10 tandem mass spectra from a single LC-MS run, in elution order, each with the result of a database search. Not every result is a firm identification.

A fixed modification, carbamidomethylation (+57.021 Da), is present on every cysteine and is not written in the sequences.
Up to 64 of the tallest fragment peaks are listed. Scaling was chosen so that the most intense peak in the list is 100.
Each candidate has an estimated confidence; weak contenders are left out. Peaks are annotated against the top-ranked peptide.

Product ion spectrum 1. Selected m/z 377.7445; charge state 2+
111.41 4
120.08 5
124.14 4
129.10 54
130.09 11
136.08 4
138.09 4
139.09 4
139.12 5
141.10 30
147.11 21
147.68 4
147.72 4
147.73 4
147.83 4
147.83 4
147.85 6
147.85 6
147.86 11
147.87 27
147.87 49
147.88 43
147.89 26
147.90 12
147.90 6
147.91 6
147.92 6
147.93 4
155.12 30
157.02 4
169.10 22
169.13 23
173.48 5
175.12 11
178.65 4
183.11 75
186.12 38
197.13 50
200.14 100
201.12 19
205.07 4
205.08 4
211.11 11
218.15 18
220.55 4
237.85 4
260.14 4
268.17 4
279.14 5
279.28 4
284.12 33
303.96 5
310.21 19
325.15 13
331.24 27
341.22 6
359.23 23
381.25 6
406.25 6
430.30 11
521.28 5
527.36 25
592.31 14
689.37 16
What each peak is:
129.10 → y1-18
130.09 → y1-17
147.11 → y1
200.14 → a2
201.12 → y2-17
211.11 → b2-17
218.15 → y2
310.21 → internal-IPV
331.24 → y3
381.25 → internal-PVIA
406.25 → b4-18
430.30 → y4
527.36 → y5
Suggested sequence: NIPVIAK (prob. 0.90)
PTMs: none; Elemental formula: C35H63N9O9; Theoretical neutral mass: 753.4749 Da; Precursor error: -0.6 ppm; Explained intensity: 32%; Bond coverage: 5 of 6; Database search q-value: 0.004; Order not fixed by the main ion series: N1-I2

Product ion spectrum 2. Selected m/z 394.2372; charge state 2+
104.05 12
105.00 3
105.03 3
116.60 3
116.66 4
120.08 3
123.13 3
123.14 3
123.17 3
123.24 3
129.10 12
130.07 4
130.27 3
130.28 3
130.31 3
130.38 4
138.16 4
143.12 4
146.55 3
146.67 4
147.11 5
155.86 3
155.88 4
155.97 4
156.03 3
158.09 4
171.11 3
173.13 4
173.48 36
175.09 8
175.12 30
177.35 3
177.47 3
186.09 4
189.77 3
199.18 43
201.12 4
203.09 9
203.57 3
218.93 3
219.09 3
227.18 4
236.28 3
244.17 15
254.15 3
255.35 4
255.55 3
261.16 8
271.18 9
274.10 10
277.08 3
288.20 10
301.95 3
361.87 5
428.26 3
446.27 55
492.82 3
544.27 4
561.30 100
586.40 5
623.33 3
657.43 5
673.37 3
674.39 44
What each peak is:
158.09 → y1-17
173.13 → internal-SL-28
175.12 → y1
199.18 → a2
201.12 → internal-SL
227.18 → b2
271.18 → y2-17
274.10 → internal-DAS
288.20 → y2
428.26 → y4-18
446.27 → y4
544.27 → y5-17
561.30 → y5
674.39 → y6
Suggested sequence: ILDASLR (prob. 0.90)
PTMs: none; Elemental formula: C34H62N10O11; Theoretical neutral mass: 786.4600 Da; Precursor error: -0.1 ppm; Explained intensity: 57%; Bond coverage: 5 of 6; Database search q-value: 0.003; Order not fixed by the main ion series: A4-S5

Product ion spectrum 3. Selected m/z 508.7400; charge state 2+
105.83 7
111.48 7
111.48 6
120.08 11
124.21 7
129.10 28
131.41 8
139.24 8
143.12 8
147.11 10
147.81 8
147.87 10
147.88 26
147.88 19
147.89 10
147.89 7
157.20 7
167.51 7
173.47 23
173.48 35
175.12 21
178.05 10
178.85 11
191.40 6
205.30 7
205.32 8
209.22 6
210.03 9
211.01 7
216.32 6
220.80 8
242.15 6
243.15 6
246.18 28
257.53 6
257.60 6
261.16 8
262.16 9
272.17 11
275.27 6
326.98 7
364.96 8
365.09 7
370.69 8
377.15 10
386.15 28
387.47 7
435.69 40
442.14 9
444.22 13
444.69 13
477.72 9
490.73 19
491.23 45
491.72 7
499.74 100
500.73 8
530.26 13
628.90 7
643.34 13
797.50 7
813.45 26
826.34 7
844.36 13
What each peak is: none made
Suggested sequence: unassigned

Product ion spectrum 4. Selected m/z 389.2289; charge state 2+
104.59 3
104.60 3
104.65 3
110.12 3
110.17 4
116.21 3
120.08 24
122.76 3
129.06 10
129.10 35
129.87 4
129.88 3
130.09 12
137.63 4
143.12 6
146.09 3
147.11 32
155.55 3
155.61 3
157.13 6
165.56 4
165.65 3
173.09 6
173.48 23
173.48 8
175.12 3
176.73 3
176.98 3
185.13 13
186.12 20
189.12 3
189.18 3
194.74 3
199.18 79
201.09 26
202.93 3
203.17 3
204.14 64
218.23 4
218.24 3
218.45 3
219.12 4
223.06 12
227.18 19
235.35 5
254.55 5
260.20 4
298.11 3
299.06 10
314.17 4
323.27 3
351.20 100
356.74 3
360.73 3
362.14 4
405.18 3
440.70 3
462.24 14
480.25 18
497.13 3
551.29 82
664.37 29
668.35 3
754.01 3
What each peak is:
120.08 → F immonium
129.10 → y1-18
130.09 → y1-17
147.11 → y1
157.13 → internal-LA-28
173.09 → internal-AE-28
185.13 → internal-LA
186.12 → y2-18
199.18 → a2
201.09 → internal-AE
204.14 → y2
227.18 → b2
314.17 → internal-LAE
351.20 → y3
405.18 → internal-AEFG
462.24 → y4-18
480.25 → y4
551.29 → y5
664.37 → y6
Suggested sequence: LLAEFGK (prob. 0.98)
PTMs: none; Elemental formula: C37H60N8O10; Theoretical neutral mass: 776.4432 Da; Precursor error: +0.0 ppm; Explained intensity: 75%; Bond coverage: 6 of 6; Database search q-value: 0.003; Order not fixed by the main ion series: none

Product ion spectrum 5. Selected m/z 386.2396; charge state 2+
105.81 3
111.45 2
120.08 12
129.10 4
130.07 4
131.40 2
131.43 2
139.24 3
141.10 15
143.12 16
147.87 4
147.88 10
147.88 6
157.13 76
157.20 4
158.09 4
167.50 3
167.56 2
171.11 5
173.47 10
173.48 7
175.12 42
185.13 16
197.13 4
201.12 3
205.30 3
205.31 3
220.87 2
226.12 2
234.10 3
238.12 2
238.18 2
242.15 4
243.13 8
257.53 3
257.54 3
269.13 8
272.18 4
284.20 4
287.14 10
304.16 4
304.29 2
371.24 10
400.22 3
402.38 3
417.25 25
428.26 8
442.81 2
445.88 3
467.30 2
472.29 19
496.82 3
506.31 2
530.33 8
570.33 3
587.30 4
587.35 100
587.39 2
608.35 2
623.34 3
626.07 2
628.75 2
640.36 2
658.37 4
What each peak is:
143.12 → internal-LG-28
157.13 → a2
158.09 → y1-17
171.11 → internal-LG
175.12 → y1
185.13 → b2
242.15 → b3
243.13 → internal-IE
284.20 → internal-LGI
287.14 → y2-17
304.16 → y2
400.22 → y3-17
417.25 → y3
530.33 → y4
570.33 → y5-17
587.35 → y5
Suggested sequence: ALGIIER (prob. 0.75); or ALGLLER (prob. 0.10)

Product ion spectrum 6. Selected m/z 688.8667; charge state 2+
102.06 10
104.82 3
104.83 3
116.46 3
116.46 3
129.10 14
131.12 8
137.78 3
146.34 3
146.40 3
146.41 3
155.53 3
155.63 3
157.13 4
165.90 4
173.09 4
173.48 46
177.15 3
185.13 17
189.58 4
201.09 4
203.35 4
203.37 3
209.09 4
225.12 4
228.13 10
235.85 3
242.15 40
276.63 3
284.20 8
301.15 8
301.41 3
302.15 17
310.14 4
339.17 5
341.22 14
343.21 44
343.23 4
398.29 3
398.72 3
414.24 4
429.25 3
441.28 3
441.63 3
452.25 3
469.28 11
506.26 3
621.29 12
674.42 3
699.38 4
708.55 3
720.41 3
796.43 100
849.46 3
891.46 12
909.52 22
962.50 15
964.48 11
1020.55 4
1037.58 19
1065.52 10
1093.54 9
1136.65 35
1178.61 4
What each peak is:
102.06 → E immonium
129.10 → y1-18
157.13 → a2
185.13 → b2
284.20 → b3
891.46 → y8
962.50 → y9
1093.54 → y10
Suggested sequence: LAVMAGCTEAILK (prob. 0.85)
PTMs: only the fixed ones; Elemental formula: C59H105N15O18S2; Theoretical neutral mass: 1375.7203 Da; Precursor error: -1.1 ppm; Explained intensity: 14%; Bond coverage: 4 of 12; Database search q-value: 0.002; Order not fixed by the main ion series: L1-A2, G6-K13
Probable co-eluting peptide: IQVQLPGLADPAR, charge 2, m/z 689.40; its peaks: b2 242.15, b3 341.22, y3 343.21, b4 469.28, y7 699.38, y8 796.43, y9 909.52, y10 1037.58, y11 1136.65

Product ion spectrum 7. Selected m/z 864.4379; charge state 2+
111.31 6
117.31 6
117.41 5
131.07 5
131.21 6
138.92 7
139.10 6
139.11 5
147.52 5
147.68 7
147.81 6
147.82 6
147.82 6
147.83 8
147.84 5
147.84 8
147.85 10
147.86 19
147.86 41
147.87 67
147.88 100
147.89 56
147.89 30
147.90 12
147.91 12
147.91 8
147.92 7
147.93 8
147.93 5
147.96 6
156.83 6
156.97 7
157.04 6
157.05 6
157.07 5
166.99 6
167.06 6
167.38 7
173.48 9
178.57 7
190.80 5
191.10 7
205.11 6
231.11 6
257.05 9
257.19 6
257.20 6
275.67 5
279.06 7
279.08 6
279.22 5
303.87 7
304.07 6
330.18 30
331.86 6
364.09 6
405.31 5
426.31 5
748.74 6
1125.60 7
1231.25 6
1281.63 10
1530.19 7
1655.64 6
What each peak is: none made
Suggested sequence: unknown

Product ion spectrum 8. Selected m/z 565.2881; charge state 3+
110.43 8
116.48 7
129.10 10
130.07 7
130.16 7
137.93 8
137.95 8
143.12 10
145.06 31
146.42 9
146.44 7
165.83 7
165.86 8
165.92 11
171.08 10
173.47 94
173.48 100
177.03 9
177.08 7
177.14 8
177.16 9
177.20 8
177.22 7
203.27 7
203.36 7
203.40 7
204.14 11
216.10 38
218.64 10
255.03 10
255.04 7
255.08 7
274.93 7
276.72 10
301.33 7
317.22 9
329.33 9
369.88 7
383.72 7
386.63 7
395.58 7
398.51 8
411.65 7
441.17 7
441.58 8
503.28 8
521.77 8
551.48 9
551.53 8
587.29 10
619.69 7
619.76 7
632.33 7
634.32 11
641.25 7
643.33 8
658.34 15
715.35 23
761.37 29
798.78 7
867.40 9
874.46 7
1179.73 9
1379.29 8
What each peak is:
587.29 → b5
632.33 → y10(2+)
Suggested sequence: AMLDRYQWVVDAAR (prob. 0.35)

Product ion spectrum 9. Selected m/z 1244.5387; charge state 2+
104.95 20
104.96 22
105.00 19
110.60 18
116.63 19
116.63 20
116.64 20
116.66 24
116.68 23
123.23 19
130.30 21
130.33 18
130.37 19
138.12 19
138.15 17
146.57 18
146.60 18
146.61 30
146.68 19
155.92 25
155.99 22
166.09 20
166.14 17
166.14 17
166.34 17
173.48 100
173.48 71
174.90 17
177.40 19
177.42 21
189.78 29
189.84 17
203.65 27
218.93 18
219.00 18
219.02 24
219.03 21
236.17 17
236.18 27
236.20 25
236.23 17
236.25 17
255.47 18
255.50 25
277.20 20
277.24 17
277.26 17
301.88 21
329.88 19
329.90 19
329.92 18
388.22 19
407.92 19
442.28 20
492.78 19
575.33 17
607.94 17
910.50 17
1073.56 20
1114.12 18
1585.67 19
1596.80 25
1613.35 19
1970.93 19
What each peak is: none made
Suggested sequence: no reliable match

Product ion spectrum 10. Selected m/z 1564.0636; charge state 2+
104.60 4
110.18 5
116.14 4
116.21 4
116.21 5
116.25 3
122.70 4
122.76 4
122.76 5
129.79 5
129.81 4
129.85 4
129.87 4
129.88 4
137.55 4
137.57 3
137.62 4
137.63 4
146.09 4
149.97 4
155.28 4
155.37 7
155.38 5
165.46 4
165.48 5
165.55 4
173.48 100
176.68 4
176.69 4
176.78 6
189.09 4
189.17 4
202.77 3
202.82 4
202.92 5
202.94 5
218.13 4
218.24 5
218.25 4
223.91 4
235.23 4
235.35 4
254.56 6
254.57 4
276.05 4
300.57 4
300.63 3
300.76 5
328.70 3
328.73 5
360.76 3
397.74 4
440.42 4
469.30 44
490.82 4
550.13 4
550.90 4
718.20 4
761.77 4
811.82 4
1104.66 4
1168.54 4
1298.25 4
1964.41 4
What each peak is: none made
Suggested sequence: none found

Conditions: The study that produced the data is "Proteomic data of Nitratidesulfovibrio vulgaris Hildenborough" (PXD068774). Derived from Nitratidesulfovibrio vulgaris str. Hildenborough. Sample conditions: strain: Hildenborough DSM 644; material: whole cell pellet; treatment: no sulfamethoxazole; dose: 0 µM; medium: hydrogen, acetate, sulfate; time: day 31, late stationary phase; extract: tryptic digest of crude extract. Proteolytic enzyme: trypsin. Fragment spectra were generated by HCD and measured on Orbitrap Fusion.